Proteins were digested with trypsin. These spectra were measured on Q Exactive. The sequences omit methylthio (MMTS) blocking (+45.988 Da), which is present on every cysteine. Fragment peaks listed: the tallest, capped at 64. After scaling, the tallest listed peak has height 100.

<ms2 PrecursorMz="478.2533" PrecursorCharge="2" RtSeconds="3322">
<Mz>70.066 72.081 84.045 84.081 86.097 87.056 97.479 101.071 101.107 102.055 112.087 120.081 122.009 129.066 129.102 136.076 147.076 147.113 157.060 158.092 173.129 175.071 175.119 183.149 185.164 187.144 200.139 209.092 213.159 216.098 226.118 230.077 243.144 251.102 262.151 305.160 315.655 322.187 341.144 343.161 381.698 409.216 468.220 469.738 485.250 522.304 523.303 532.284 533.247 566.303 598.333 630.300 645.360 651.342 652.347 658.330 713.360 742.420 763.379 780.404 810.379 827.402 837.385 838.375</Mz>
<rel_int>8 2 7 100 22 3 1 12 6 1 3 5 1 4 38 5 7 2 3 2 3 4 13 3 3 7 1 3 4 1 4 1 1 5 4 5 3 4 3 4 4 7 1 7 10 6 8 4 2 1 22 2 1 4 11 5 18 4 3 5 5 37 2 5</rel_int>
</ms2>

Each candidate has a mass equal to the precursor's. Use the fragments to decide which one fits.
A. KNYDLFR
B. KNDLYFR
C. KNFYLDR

The answer is B. Count the b and y ions that match: 5 for A, 7 for B and 5 for C.

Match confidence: confident
Peak assignments: 84.081 (immonium K-NH3); 86.097 (immonium L/I); 87.056 (immonium N); 101.107 (a1); 112.087 (immonium R-NH3); 120.081 (immonium F); 136.076 (immonium Y); 158.092 (y1-NH3); 175.119 (y1); 226.118 (b2-NH3); 243.144 (b2); 305.160 (y2-NH3); 322.187 (y2); 341.144 (b3-NH3); 343.161 (internal-NDL); 468.220 (y3-NH3); 469.738 (p-NH3^2+); 485.250 (y3); 598.333 (y4); 713.360 (y5); 763.379 (b6-H2O); 810.379 (y6-NH3); 827.402 (y6)